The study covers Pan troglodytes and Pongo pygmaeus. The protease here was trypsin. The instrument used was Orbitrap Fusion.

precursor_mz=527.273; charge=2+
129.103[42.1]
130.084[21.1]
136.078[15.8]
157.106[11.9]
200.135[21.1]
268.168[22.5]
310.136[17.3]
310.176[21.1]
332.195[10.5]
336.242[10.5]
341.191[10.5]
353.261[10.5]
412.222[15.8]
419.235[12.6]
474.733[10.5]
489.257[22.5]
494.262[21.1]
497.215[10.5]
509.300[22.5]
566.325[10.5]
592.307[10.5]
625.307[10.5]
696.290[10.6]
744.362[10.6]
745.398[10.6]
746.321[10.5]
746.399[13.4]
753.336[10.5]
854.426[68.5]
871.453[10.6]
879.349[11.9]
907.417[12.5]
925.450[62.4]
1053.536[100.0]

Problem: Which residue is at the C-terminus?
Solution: K = lysine.

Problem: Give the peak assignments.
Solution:
  310.176 y2+
  494.262 y4+
  625.307 y5+
  925.450 y8+
  200.135 b2+
  744.362 b7+
  907.417 b8+
  129.103 y1-H2O+
  130.084 y1-NH3+
  412.222 b4-NH3+
  1053.536 parent+
  136.078 Y immonium

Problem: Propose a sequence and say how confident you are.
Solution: KATQMPSYK - very strong, 99%